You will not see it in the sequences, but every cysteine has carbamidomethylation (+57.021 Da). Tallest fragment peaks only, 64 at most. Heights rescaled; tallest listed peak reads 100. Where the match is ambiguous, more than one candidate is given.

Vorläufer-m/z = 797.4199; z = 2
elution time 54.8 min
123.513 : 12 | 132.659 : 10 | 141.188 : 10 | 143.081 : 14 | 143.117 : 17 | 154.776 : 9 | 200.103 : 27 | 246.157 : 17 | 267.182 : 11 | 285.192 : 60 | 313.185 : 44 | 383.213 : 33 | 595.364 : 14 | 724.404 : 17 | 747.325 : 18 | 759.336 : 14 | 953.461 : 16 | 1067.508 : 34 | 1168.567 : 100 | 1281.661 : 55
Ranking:
1. AAGIITNNDEVIHAR (99%)
Modified residues: none
Chemical formula: C67H112N22O23
Calculated mass: 1592.8271 Da
Precursor mass error: -1.1 ppm
Bond coverage: 10 of 14
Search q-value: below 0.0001
Order not shown by the fragments: N8-D9, V11-I12, A14-R15
Ion assignments: 143.081 (b2), 200.103 (b3), 246.157 (y2), 285.192 (a4), 313.185 (b4), 383.213 (y3), 595.364 (y5), 724.404 (y6), 953.461 (y8), 1067.508 (y9), 1168.567 (y10), 1281.661 (y11)

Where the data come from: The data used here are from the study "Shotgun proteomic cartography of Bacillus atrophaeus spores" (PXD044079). This sample is of Bacillus atrophaeus ATCC 9372 origin. Experimental condition: strain: ATCC 9372; material: spores; extract: SDS-PAGE single band, trypsin digest. Protease for the digest: trypsin. The experiment used Q Exactive HF as its mass spectrometer.